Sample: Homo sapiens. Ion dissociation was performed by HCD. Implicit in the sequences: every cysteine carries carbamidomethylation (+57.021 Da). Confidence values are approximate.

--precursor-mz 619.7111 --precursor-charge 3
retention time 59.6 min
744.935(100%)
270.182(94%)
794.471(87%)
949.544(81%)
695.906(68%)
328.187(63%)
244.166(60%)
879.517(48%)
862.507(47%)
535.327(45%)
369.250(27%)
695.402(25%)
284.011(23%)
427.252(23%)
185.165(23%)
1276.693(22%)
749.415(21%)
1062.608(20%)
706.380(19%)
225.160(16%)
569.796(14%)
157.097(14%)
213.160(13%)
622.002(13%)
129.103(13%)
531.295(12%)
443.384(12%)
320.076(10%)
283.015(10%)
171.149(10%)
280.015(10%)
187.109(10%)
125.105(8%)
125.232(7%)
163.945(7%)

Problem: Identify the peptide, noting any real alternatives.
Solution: VGLVVLDVISLVDKYPK
Confidence: high

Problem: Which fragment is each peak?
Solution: 129.10 [a(2)], 157.10 [b(2)], 185.17 [internal LV-CO], 213.16 [internal LV], 244.17 [y(2)], 270.18 [b(3)], 328.19 [internal VLD], 369.25 [b(4)], 427.25 [internal VVLD], 535.33 [y(4)], 695.40 [y(12)++], 744.94 [y(13)++], 749.42 [y(6)], 794.47 [y(14)++], 862.51 [y(7)], 879.52 [y(16)++], 949.54 [y(8)], 1062.61 [y(9)], 1276.69 [y(11)]

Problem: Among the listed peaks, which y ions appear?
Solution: y2, y4, y6, y7, y8, y9, y11, y12, y13, y14 and y16.

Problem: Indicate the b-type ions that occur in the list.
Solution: b2, b3 and b4.

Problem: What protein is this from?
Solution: Ketohexokinase (KHK, P50053), residues 9 to 25.